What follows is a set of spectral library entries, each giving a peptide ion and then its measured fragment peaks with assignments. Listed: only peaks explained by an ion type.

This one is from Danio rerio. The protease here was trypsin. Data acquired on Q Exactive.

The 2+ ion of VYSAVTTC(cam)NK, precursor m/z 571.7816
136.075 <1.00>[immonium Y] 235.143 <0.45>[a2] 244.129 <0.30>[y2-NH3] 129.102 <0.29>[y1-H2O] 147.112 <0.23>[y1] 880.417 <0.23>[y8]
84.081 <0.19>[immonium K-NH3] 623.281 <0.15>[y5] 522.232 <0.11>[y4] 263.139 <0.10>[b2] 130.086 <0.10>[y1-NH3] 421.186 <0.10>[y3]
87.056 <0.08>[immonium N] 722.346 <0.08>[y6]
Assignment confidence: almost certain, 99%

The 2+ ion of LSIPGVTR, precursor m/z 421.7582
86.097 <1.00>[immonium L/I] 72.081 <0.36>[immonium V] 529.308 <0.34>[y5] 70.066 <0.16>[immonium P] 265.158 <0.12>[y5^2+] 201.123 <0.09>[b2]
432.256 <0.08>[y4] 175.119 <0.06>[y1] 173.128 <0.05>[a2] 183.112 <0.04>[b2-H2O] 155.081 <0.03>[int PG] 296.196 <0.02>[b3-H2O]
512.282 <0.02>[y5-NH3] 254.150 <0.02>[int PGV] 74.061 <0.02>[immonium T] 259.139 <0.02>[y2-NH3]
Assignment confidence: highly likely, 95%

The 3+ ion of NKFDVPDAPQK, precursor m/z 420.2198
129.102 <1.00>[y1-H2O] 226.118 <0.83>[b2-NH3] 372.223 <0.77>[y3] 120.081 <0.67>[immonium F] 505.238 <0.59>[b4] 147.113 <0.47>[y1]
443.261 <0.47>[y4] 655.340 <0.41>[y6] 88.040 <0.39>[immonium D] 87.056 <0.35>[a1] 558.287 <0.32>[y5] 130.086 <0.31>[y1-NH3]
243.146 <0.31>[b2] 328.173 <0.30>[y6^2+] 101.071 <0.26>[immonium Q] 284.124 <0.25>[int PDA]
Assignment confidence: almost certain, 99%

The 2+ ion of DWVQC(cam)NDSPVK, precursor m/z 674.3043
274.118 <1.00>[a2] 302.113 <0.90>[b2] 343.233 <0.31>[y3] 284.101 <0.28>[b2-H2O] 819.364 <0.26>[y7] 430.265 <0.24>[y4]
930.399 <0.24>[y8-NH3] 1046.491 <0.23>[y9] 947.423 <0.19>[y8] 147.113 <0.18>[y1] 129.102 <0.14>[y1-H2O] 130.086 <0.12>[y1-NH3]
659.338 <0.11>[y6] 159.091 <0.09>[immonium W] 228.134 <0.09>[int VQ] 101.071 <0.08>[immonium Q] 169.133 <0.08>[int PV-CO] 401.180 <0.07>[b3]
246.180 <0.06>[y2] 197.128 <0.06>[int PV] 929.409 <0.05>[y8-H2O] 545.295 <0.05>[y5]
Assignment confidence: almost certain, 99%